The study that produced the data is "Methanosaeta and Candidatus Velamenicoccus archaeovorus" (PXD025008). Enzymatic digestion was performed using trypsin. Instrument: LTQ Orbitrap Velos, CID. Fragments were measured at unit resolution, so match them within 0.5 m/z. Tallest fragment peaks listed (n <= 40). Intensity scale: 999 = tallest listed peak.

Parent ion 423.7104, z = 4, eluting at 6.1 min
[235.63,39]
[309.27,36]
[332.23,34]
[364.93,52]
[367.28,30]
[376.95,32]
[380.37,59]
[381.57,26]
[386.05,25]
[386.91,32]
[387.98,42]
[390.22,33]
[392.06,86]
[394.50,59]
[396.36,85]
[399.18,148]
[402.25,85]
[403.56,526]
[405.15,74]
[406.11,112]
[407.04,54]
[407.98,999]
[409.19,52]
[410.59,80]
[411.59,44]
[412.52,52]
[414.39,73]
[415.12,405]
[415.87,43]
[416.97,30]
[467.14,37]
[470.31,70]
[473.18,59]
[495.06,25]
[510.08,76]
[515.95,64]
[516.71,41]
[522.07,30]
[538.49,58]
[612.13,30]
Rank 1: M[Oxidation]KGHM[Oxidation]TSKPGSSVANK
Est. probability: 0.98
Alternatives: none found
Chemical formula: C68H118N22O24S2
Calculated mass: 1690.8131 Da
Intensity explained: 16%
Bond coverage: 3 of 15
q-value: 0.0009
Neutral mass: 1690.812 Da
Order not shown by the fragments: M1-H4, M5-S7, K8-V13, A14-K16
Explained peaks: 332.23 (y3) | 403.56 (b7++) | 470.31 (b4)